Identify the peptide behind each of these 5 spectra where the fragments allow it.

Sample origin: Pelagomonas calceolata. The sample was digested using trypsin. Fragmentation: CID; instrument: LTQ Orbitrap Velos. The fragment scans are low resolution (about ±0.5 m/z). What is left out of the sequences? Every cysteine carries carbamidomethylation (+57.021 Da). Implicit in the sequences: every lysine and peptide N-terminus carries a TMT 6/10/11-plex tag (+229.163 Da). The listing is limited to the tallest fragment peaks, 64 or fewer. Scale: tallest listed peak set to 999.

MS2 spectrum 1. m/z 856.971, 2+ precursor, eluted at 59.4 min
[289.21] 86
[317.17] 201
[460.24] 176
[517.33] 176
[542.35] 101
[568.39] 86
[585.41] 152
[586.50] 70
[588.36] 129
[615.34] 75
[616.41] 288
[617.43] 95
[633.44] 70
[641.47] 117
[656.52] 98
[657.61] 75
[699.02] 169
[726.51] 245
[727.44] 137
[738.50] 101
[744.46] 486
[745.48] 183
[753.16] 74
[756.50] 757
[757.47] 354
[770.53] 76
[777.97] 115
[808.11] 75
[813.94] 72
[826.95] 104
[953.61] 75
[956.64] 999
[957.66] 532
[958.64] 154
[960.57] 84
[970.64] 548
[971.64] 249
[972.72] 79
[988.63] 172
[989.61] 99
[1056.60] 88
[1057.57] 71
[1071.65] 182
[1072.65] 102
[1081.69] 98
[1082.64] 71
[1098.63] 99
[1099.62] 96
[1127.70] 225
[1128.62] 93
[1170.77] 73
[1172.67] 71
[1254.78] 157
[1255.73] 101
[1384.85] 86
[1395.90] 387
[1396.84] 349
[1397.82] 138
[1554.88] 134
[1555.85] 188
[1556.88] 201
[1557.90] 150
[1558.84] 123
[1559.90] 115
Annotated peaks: 289.21 (a1) | 317.17 (b1) | 542.35 (b3) | 568.39 (y5-NH3) | 585.41 (y5) | 586.50 (y5 iso1) | 641.47 (b4) | 656.52 (y6) | 738.50 (b5-H2O) | 756.50 (b5) | 757.47 (b5 iso1) | 770.53 (y7) | 956.64 (y8) | 957.66 (y8 iso1) | 1056.60 (b7) | 1057.57 (b7 iso1) | 1071.65 (y9) | 1072.65 (y9 iso1) | 1127.70 (b8) | 1128.62 (b8 iso1) | 1170.77 (y10) | 1395.90 (y12) | 1396.84 (y12 iso1)
Candidate peptides:
1. SPQVDWNAPLSLR as its M+1 isotope, 99%

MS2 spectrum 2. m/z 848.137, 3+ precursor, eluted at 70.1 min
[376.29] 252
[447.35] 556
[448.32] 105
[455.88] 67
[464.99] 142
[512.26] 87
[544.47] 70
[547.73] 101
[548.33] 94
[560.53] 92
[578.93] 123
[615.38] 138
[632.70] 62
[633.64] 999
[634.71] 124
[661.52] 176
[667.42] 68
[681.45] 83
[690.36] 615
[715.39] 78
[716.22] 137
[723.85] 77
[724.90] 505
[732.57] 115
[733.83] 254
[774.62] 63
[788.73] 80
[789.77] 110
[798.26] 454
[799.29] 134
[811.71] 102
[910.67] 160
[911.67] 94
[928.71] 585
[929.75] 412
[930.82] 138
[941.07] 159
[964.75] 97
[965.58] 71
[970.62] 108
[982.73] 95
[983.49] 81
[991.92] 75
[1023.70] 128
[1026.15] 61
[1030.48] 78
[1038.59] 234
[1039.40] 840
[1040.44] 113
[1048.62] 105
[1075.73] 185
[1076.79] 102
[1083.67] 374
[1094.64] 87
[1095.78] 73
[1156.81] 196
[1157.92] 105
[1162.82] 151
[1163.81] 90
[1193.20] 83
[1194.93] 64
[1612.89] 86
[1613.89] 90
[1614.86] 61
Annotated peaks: 376.29 (y1) | 447.35 (y2) | 448.32 (y2 iso1) | 464.99 (y7²⁺) | 560.53 (y3) | 633.64 (b10²⁺) | 661.52 (y4) | 681.45 (b11-H2O²⁺) | 690.36 (b11²⁺) | 724.90 (y12²⁺ or b12-H2O²⁺) | 732.57 (y5) | 733.83 (b12²⁺) | 910.67 (y7-H2O) | 928.71 (y7) | 929.75 (y7 iso1) | 941.07 (b16²⁺) | 982.73 (b17-H2O²⁺) | 991.92 (b17²⁺) | 1023.70 (b7) | 1039.40 (b18-H2O²⁺) | 1075.73 (y8) | 1076.79 (y8 iso1) | 1083.67 (b19²⁺) | 1094.64 (b8) | 1095.78 (b8 iso1) | 1162.82 (y9) | 1163.81 (y9 iso1)
Candidate peptides:
1. YCTNAALAN[+0.9840]GLSFPVATLAK as its M+1 isotope, 90%

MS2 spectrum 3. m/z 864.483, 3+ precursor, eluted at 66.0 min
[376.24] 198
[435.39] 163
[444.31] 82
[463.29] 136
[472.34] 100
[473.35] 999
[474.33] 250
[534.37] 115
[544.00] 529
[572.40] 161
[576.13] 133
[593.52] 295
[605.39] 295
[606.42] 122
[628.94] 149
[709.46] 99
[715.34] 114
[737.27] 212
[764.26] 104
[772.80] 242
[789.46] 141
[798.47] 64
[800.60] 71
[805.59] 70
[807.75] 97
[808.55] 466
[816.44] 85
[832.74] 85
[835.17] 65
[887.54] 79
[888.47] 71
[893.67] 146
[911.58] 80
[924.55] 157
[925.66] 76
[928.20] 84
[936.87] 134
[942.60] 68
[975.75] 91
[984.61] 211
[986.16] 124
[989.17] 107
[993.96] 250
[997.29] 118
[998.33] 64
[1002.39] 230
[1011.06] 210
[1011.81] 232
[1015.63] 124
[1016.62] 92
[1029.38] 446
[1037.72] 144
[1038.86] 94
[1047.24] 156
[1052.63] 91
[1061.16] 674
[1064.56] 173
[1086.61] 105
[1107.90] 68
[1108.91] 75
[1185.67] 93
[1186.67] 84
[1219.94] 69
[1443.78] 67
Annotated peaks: 376.24 (y1) | 463.29 (y2) | 534.37 (y3) | 605.39 (y4) | 606.42 (y4 iso1) | 737.27 (b9²⁺) | 772.80 (b10²⁺) | 789.46 (b3) | 805.59 (y6) | 808.55 (b11²⁺) | 893.67 (b13²⁺) | 928.20 (b14-H2O²⁺) | 936.87 (b14²⁺) | 975.75 (y8) | 984.61 (b15-H2O²⁺ or b5-NH3) | 1002.39 (y18²⁺) | 1029.38 (b16²⁺) | 1064.56 (b17²⁺) | 1107.90 (b18²⁺)
Candidate peptides:
1. KSDPDDELN[+0.9840]AALGSLAASK as its M+1 isotope, 90%

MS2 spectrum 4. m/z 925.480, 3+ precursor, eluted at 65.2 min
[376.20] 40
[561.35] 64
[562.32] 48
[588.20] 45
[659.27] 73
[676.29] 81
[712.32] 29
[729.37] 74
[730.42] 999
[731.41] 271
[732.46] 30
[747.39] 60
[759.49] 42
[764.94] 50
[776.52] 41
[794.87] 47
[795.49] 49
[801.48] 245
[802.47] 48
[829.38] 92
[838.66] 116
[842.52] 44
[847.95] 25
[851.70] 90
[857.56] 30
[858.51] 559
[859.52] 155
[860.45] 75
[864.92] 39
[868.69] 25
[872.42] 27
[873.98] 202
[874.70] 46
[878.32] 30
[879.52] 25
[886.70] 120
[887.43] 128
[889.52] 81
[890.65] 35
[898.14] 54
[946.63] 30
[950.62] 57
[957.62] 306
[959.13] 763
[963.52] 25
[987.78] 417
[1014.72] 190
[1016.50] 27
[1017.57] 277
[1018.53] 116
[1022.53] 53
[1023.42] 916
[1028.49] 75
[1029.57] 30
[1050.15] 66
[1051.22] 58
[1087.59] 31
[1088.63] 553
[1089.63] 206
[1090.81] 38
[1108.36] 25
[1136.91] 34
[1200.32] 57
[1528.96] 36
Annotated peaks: 561.35 (y5) | 659.27 (y6-NH3) | 676.29 (y6) | 729.37 (y7-H2O) | 730.42 (y7-NH3) | 731.41 (y7-NH3 iso1) | 747.39 (y7) | 759.49 (b13²⁺) | 794.87 (b14²⁺) | 851.70 (b15²⁺) | 873.98 (y18²⁺) | 887.43 (b16²⁺) | 957.62 (b7) | 1014.72 (b19²⁺) | 1028.49 (b8) | 1029.57 (b8 iso1) | 1050.15 (b20²⁺) | 1087.59 (a9)
Candidate peptides:
1. TQPSLSNASESDAALAAALADGSLER, 60%

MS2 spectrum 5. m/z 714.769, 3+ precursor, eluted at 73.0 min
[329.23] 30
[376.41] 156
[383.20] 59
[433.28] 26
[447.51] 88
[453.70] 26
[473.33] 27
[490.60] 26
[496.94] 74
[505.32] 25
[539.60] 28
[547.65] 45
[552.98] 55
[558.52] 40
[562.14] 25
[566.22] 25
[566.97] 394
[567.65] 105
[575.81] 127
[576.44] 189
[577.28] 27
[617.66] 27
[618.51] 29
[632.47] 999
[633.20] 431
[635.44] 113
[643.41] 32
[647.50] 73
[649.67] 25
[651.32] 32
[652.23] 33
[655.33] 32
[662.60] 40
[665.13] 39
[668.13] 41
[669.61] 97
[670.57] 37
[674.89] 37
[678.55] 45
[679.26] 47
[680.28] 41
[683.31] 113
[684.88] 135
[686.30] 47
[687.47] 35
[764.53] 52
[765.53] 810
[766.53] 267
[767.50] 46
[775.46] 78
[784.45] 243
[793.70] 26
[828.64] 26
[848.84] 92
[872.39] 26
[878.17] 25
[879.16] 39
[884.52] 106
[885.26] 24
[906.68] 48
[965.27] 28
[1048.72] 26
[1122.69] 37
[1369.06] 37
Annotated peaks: 329.23 (b1) | 376.41 (y1) | 547.65 (b9²⁺) | 575.81 (y8²⁺ or b10²⁺) | 669.61 (b5) | 670.57 (b5 iso1) | 765.53 (y4) | 1048.72 (y7)
Candidate peptides:
1. VPGSVPLITGLIPEYK as its M+1 isotope, 99%